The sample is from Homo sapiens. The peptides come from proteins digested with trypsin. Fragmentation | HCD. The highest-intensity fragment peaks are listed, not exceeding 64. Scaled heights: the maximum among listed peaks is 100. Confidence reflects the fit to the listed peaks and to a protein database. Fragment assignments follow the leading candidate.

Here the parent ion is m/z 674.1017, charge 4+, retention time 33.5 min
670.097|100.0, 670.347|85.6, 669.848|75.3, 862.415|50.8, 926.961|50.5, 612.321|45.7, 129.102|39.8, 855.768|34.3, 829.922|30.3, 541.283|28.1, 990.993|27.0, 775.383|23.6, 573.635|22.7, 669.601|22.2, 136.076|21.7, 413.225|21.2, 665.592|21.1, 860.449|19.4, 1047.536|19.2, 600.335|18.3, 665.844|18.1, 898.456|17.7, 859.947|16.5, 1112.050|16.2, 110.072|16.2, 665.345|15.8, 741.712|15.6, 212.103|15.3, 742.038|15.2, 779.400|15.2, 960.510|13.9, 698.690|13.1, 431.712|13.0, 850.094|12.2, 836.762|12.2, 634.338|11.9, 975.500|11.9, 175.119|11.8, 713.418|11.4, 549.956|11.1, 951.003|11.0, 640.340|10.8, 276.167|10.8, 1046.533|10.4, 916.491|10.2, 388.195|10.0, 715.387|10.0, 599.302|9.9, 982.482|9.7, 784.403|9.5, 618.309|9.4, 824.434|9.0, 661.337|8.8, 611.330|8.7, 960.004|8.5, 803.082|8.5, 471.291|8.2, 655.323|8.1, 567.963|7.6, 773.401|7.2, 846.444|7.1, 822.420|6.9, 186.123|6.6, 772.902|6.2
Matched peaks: 175.119 [y1] | 276.167 [y2] | 413.225 [y3] | 541.283 [y4] | 612.321 [y5] | 775.383 [y6] | 388.195 [y6++] | 862.415 [y7] | 431.712 [y7++] | 975.500 [y8] | 1046.533 [y9] | 715.387 [y12++] | 772.902 [y13++] | 829.922 [y14++] | 898.456 [y15++] | 599.302 [y15+++] | 926.961 [y16++] | 618.309 [y16+++] | 990.993 [y17++] | 1047.536 [y18++] | 698.690 [y18+++] | 1112.050 [y19++] | 779.400 [y20+++] | 803.082 [y21+++] | 836.762 [y22+++] | 855.768 [y23+++] | 186.123 [b2] | 471.291 [b5] | 600.335 [b6] | 713.418 [b7] | 824.434 [b15++] | 549.956 [b15+++] | 859.947 [b16++] | 573.635 [b16+++] | 916.491 [b17++] | 611.330 [b17+++] | 960.004 [b18++] | 640.340 [b18+++] | 982.482 [y17-NH3++] | 951.003 [b18-H2O++] | 669.601 [prec-H2O++++] | 669.848 [prec-NH3++++] | 110.072 [imm. H] | 136.076 [imm. Y] | 670.097 [prec-NH3++++ isotope] | 670.347 [prec-NH3++++ 2nd isotope] | 773.401 [y13++ isotope] | 860.449 [b16++ isotope] | 960.510 [b18++ isotope]
Top hit: KGTAIELQGHNDRVQALSYAQHTR
Probability: 0.99
PTMs: none; Theoretical neutral mass: 2692.3794 Da; From protein: WD repeat and FYVE domain-containing protein 2 (WDFY2, Q96P53); Position in protein: 232-255; Neutral mass: 2692.378 Da